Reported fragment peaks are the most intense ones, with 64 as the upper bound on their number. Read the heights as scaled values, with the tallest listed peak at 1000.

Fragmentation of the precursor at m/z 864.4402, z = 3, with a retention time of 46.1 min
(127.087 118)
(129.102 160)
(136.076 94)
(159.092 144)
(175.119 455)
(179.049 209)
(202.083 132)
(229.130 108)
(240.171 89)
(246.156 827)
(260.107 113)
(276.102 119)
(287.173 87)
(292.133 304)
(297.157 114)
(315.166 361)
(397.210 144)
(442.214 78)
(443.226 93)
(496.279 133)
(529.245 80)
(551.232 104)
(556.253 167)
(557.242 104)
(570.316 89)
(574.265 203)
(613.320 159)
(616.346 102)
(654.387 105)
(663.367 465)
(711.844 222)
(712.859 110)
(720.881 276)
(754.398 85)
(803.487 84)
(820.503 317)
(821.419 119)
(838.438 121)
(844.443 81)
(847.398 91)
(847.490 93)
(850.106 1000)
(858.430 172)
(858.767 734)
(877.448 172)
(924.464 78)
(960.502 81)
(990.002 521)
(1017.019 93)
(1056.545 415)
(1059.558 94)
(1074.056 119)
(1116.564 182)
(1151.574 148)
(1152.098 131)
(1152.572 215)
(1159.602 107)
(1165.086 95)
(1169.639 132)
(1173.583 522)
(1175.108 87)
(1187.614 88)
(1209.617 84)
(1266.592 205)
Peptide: [Carbamyl]-LWNRPQPSEDRLPSQQGLAEAR (0.99)
Mods: carbamylation on the N-terminus | Precursor mass error: -0.5 ppm | Observed mass: 2590.299 Da | Stretches of unproven order: L1-R4, P5-Q6, P7-E9, P13-Q15, G17-E20
What each peak is:
m/z 129.10: a1+
m/z 159.09: immonium W
m/z 175.12: y1+
m/z 229.13: y2-NH3+
m/z 246.16: y2+
m/z 613.32: b4+
m/z 616.35: y6+
m/z 663.37: y12++
m/z 711.84: b11++
m/z 720.88: y13++
m/z 838.44: b6+
m/z 858.43: parent-H2O+++
m/z 858.77: parent-NH3+++
m/z 877.45: y16++
m/z 924.46: b15++
m/z 990.00: y18++
m/z 1056.55: y10+
m/z 1116.56: y20-NH3++
m/z 1151.57: b9+
m/z 1165.09: b20-NH3++
m/z 1169.64: y11+
m/z 1173.58: b20++
m/z 1209.62: y21-NH3++
m/z 1266.59: b10+

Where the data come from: The origin of the sample is Homo sapiens. Experimental condition: clinical group: histologically normal; time: adult; material: monocytes; extract: basic reversed-phase peptide fractionation; method: basic reversed-phase fractionation, LTQ Orbitrap Elite; fraction: 11. Peptides were fragmented with HCD.